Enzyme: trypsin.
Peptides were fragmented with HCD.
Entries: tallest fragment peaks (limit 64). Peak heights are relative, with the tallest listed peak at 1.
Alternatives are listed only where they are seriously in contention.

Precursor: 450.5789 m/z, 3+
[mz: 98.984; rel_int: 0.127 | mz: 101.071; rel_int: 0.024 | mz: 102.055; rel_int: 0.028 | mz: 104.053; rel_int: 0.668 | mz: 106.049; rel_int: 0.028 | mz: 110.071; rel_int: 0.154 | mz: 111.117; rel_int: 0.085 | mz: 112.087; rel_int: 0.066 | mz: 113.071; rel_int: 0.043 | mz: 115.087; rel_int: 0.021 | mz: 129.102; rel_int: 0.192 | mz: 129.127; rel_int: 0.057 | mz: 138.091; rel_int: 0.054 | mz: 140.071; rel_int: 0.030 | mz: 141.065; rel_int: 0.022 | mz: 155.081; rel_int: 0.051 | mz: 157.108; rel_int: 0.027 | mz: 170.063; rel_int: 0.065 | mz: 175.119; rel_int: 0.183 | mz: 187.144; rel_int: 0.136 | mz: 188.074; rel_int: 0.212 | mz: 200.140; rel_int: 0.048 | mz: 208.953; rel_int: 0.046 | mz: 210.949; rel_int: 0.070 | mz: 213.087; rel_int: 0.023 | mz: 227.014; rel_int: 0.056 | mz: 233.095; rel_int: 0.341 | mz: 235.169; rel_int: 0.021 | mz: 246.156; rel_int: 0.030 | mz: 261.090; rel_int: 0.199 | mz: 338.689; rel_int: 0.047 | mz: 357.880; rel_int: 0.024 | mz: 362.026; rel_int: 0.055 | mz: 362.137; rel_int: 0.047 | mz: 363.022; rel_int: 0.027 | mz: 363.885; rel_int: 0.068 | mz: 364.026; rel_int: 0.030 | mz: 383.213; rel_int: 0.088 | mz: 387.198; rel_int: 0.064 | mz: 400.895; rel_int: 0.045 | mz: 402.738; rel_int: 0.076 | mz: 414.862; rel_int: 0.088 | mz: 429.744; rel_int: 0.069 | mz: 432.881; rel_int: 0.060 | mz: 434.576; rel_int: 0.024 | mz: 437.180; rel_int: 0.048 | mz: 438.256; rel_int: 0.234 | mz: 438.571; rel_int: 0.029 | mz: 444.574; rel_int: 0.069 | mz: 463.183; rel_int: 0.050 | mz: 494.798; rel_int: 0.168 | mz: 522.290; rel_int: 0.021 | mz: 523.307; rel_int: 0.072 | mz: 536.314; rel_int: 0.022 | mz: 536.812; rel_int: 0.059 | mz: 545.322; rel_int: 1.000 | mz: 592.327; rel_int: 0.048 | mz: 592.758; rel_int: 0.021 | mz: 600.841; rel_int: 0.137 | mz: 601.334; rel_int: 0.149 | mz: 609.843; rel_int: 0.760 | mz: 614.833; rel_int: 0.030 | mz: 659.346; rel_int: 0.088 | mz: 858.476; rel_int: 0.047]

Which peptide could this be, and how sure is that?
{"METIAKHRHAR": "confident"}

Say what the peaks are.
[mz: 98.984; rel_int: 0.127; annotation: ? | mz: 101.071; rel_int: 0.024; annotation: ? | mz: 102.055; rel_int: 0.028; annotation: imm(E) | mz: 104.053; rel_int: 0.668; annotation: imm(M) | mz: 106.049; rel_int: 0.028; annotation: ? | mz: 110.071; rel_int: 0.154; annotation: imm(H) | mz: 111.117; rel_int: 0.085; annotation: ? | mz: 112.087; rel_int: 0.066; annotation: imm(R-17) | mz: 113.071; rel_int: 0.043; annotation: ? | mz: 115.087; rel_int: 0.021; annotation: ? | mz: 129.102; rel_int: 0.192; annotation: ? | mz: 129.127; rel_int: 0.057; annotation: ? | mz: 138.091; rel_int: 0.054; annotation: ? | mz: 140.071; rel_int: 0.030; annotation: ? | mz: 141.065; rel_int: 0.022; annotation: ? | mz: 155.081; rel_int: 0.051; annotation: ? | mz: 157.108; rel_int: 0.027; annotation: y1-18 | mz: 170.063; rel_int: 0.065; annotation: ? | mz: 175.119; rel_int: 0.183; annotation: y1 | mz: 187.144; rel_int: 0.136; annotation: ? | mz: 188.074; rel_int: 0.212; annotation: ? | mz: 200.140; rel_int: 0.048; annotation: int. AK | mz: 208.953; rel_int: 0.046; annotation: ? | mz: 210.949; rel_int: 0.070; annotation: ? | mz: 213.087; rel_int: 0.023; annotation: ? | mz: 227.014; rel_int: 0.056; annotation: ? | mz: 233.095; rel_int: 0.341; annotation: a2 | mz: 235.169; rel_int: 0.021; annotation: ? | mz: 246.156; rel_int: 0.030; annotation: y2 | mz: 261.090; rel_int: 0.199; annotation: b2 | mz: 338.689; rel_int: 0.047; annotation: y5^2 | mz: 357.880; rel_int: 0.024; annotation: ? | mz: 362.026; rel_int: 0.055; annotation: ? | mz: 362.137; rel_int: 0.047; annotation: b3 | mz: 363.022; rel_int: 0.027; annotation: ? | mz: 363.885; rel_int: 0.068; annotation: y9^3 | mz: 364.026; rel_int: 0.030; annotation: ? | mz: 383.213; rel_int: 0.088; annotation: y3 | mz: 387.198; rel_int: 0.064; annotation: ? | mz: 400.895; rel_int: 0.045; annotation: ? | mz: 402.738; rel_int: 0.076; annotation: y6^2 | mz: 414.862; rel_int: 0.088; annotation: ? | mz: 429.744; rel_int: 0.069; annotation: y7-17^2 | mz: 432.881; rel_int: 0.060; annotation: ? | mz: 434.576; rel_int: 0.024; annotation: ? | mz: 437.180; rel_int: 0.048; annotation: ? | mz: 438.256; rel_int: 0.234; annotation: y7^2 | mz: 438.571; rel_int: 0.029; annotation: ? | mz: 444.574; rel_int: 0.069; annotation: parent-18^3 | mz: 463.183; rel_int: 0.050; annotation: ? | mz: 494.798; rel_int: 0.168; annotation: y8^2 | mz: 522.290; rel_int: 0.021; annotation: y4-17 | mz: 523.307; rel_int: 0.072; annotation: ? | mz: 536.314; rel_int: 0.022; annotation: y9-18^2 | mz: 536.812; rel_int: 0.059; annotation: y9-17^2 | mz: 545.322; rel_int: 1.000; annotation: y9^2 | mz: 592.327; rel_int: 0.048; annotation: ? | mz: 592.758; rel_int: 0.021; annotation: ? | mz: 600.841; rel_int: 0.137; annotation: y10-18^2 | mz: 601.334; rel_int: 0.149; annotation: y10-17^2 | mz: 609.843; rel_int: 0.760; annotation: y10^2 | mz: 614.833; rel_int: 0.030; annotation: ? | mz: 659.346; rel_int: 0.088; annotation: y5-17 | mz: 858.476; rel_int: 0.047; annotation: y7-17]